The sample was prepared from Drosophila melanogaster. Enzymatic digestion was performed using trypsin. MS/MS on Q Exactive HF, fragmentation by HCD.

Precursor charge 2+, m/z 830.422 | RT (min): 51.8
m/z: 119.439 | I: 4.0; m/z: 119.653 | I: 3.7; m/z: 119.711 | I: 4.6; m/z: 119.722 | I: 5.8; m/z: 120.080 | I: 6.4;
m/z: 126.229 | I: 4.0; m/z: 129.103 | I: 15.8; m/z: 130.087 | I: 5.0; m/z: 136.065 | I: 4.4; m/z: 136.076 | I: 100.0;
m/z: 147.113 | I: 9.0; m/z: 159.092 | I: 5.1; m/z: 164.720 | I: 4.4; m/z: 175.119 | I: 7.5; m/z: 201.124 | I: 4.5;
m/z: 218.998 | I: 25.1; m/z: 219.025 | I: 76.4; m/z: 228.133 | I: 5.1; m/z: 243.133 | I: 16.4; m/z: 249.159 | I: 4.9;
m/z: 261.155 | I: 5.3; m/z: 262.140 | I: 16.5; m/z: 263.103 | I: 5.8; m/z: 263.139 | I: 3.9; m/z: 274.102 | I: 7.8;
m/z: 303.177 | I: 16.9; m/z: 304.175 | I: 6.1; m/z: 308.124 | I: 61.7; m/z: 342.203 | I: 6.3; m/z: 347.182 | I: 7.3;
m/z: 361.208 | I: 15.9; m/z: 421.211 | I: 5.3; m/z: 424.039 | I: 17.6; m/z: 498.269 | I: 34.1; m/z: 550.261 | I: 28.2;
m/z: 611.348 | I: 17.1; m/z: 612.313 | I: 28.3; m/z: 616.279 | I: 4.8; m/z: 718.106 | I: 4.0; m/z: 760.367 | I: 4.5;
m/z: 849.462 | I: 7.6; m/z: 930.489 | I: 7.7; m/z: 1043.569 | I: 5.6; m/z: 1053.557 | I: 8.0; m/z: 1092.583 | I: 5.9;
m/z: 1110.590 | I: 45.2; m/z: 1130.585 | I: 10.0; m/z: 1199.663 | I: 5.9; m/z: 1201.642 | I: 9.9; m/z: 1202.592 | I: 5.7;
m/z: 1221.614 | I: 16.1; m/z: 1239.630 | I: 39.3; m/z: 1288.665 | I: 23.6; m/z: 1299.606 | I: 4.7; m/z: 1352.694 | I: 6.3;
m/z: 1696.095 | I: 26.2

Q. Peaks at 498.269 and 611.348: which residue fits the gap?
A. Observed 113.079, residue mass 113.084, matched to leucine or isoleucine (L/I).

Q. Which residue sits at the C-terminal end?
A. Lysine, symbol K.

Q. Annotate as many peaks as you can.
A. y1-18 129.10, y1-17 130.09, Y immonium 136.08, y1 147.11, NI internal 228.13, LE internal 243.13, y2 262.14, EGS internal 274.10, b3 308.12, y3 361.21, b4 421.21, y4 498.27, b5 550.26, y5 611.35, y9 1053.56, y10-18 1092.58, y10 1110.59, y11-18 1221.61, y11 1239.63, y12 1352.69

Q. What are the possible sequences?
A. SGYLEGSQNILHVDK [0.99]